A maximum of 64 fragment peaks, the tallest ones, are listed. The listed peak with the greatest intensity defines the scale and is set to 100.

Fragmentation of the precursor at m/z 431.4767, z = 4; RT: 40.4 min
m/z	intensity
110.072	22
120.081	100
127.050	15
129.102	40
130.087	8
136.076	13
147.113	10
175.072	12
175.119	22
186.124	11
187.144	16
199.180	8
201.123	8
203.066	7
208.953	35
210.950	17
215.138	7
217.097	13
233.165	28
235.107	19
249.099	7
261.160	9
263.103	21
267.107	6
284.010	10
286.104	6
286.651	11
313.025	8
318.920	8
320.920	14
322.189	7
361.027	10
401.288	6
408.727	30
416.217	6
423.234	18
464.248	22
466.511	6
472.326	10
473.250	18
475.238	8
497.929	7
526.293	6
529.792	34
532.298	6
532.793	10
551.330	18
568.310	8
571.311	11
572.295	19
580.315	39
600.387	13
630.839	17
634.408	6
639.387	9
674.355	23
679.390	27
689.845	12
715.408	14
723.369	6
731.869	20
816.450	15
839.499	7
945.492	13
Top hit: LFDSTTLEHQKTFR - confident
Mods: none; Molecular formula: C77H119N21O24; Calculated monoisotopic mass: 1721.8737 Da; Mass error: +2.3 ppm; Protein match: Eukaryotic translation initiation factor 3 subunit I (EIF3I, Q13347); Residues: 214-227; Measured neutral mass: 1721.878 Da
Peak assignments:
110.072  immonium H
120.081  immonium F
175.072  int DS-CO
175.119  y1
187.144  int TL-CO
203.066  int DS
215.138  int TL
233.165  a2
235.107  int FD-CO
249.099  int EH-H2O
261.160  b2
263.103  int FD
267.107  int EH
322.189  y2
408.727  y6^2
423.234  y3
464.248  y7-H2O^2
473.250  y7^2
529.792  y8^2
551.330  y4
571.311  y9-H2O^2
580.315  y9^2
630.839  y10^2
674.355  y11^2
679.390  y5
731.869  y12^2
816.450  y6
945.492  y7

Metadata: This one is from Homo sapiens. Digestion enzyme: trypsin. The fragmentation method was HCD.